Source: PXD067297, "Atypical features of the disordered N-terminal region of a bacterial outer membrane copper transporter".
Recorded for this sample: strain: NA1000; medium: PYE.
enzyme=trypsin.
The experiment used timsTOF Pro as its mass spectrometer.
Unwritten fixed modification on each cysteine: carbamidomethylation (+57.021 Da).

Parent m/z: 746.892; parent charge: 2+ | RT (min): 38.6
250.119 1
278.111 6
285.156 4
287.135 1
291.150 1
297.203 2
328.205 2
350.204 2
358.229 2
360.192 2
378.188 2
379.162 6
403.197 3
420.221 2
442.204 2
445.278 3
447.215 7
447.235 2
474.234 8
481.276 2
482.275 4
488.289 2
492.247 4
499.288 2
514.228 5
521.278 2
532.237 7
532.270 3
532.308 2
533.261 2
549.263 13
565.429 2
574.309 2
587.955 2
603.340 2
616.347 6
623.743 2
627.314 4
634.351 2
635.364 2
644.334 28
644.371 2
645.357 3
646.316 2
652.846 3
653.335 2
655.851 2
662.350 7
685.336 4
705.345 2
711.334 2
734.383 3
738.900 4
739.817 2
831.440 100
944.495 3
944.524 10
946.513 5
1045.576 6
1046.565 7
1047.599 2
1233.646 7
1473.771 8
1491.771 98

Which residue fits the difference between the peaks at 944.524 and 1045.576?
Taking the difference yields 101.052, in agreement with threonine (T), residue mass 101.048.

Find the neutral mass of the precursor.
M = (m/z − 1.00728) × 2 = 1491.769 Da.

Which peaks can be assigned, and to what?
831.440: y8; 644.334: b6-H2O; 549.263: b5; 944.524: y9; 532.237: b5-NH3; 662.350: b6; 1045.576: y10; 278.111: internal NY; 379.162: internal NYT; 285.156: b3; 492.247: internal LNYT; 652.846: y12-H2O++; 445.278: y4; 734.383: y7; 603.340: y6; 653.335: y12-NH3++; 532.308: y5; 250.119: internal NY-CO; 287.135: internal SAQ

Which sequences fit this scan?
GLNYTLPMASAQVK [0.99]

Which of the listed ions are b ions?
b3, b5 and b6.

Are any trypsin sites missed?
There are none.